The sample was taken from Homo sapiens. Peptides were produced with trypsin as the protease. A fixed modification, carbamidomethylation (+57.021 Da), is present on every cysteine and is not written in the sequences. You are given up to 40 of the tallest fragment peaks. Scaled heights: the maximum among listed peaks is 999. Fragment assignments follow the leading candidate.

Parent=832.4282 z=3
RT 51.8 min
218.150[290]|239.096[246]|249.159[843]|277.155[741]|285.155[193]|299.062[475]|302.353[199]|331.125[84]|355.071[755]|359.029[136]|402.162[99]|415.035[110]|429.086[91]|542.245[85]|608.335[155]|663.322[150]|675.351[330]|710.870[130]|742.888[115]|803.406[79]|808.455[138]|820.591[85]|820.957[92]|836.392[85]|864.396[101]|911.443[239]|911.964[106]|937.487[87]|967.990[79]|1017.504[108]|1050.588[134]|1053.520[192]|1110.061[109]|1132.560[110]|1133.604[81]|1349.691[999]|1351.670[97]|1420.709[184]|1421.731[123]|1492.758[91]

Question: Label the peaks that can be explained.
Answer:
mz,ion
218.150,y2 +AK
608.335,y5 +FKD
808.455,y7 +SI
937.487,y8 +E
1050.588,y9 +L
1349.691,y12 +PSD
675.351,y12++
1420.709,y13 +A
710.870,y13++
803.406,y15++ +NA
911.443,y17++ +SE
967.990,y18++ +L
1053.520,y20++ +GN
1110.061,y21++ +I
277.155,b2 +LY
249.159,a2
285.155,IGN internal
331.125,SEN internal
402.162,SENA internal
542.245,PSDLE internal

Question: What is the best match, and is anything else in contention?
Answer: LYIGNLSENAAPSDLESIFKDAK
Match confidence: almost certain, 99%

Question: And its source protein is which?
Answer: Insulin-like growth factor 2 mRNA-binding protein 3 (IGF2BP3, O00425), residues 4 to 26.